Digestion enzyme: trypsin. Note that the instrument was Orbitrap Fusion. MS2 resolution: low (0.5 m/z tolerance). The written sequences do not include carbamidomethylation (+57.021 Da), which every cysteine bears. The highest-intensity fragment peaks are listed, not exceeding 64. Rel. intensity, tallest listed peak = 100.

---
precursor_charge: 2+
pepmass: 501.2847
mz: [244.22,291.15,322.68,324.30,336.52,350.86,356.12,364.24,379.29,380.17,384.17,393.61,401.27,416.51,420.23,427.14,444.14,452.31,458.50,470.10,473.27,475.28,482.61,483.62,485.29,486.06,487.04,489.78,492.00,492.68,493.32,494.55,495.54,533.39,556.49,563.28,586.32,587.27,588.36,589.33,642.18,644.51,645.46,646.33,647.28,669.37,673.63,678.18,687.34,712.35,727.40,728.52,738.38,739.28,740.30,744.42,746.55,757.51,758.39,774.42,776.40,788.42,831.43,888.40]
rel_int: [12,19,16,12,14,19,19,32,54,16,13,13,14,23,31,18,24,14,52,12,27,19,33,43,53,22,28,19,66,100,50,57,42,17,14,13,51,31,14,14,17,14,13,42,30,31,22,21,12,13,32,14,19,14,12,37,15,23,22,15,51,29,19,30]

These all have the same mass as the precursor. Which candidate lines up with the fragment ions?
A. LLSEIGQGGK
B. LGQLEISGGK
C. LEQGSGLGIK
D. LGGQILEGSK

D, sequence LGGQILEGSK. How many b and y ions does each candidate match? 2 for A, 3 for B, 4 for C and 9 for D.

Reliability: 99%
Peak assignments: 291.15 = y3; 420.23 = y4; 533.39 = y5; 646.33 = y6; 774.42 = y7; 831.43 = y8; 888.40 = y9; 356.12 = b4; 452.31 = b5-NH3; 492.68 = precursor-H2O^2+